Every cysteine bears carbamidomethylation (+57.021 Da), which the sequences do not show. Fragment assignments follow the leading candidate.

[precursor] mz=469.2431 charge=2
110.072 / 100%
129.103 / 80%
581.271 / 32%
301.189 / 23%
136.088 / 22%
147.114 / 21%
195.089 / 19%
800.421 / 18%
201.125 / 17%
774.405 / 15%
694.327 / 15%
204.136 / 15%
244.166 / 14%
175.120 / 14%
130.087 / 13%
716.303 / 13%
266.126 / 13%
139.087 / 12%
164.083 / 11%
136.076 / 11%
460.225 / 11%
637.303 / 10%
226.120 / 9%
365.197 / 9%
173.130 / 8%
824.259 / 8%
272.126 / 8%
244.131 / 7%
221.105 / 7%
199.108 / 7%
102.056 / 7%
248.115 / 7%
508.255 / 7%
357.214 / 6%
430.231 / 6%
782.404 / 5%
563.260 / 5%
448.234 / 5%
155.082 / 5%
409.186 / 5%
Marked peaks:
mz,ion
147.11,y1
244.17,y2
301.19,y3
430.23,y4
774.41,y8
164.08,b1
221.11,b2
409.19,b4
508.26,b5
637.30,b6
694.33,b7
129.10,y1-H2O
130.09,y1-NH3
136.09,a1
155.08,int(GP)
173.13,int(TV-CO)
201.13,int(TV)
102.06,imm E
110.07,imm H
Plausible peptides: {"(+26)-HGSTVEGPK": "fair"}
Neutral mass: 936.472 Da

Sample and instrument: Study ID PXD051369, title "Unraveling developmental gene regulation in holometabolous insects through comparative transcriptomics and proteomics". The sample comes from Bombyx mori. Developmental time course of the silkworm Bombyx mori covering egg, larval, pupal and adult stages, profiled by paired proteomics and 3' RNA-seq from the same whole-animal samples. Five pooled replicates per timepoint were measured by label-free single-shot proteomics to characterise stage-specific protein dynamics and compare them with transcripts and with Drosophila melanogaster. Digestion protease: trypsin. Peptides were fragmented with HCD and the spectra were recorded on Orbitrap Exploris 480.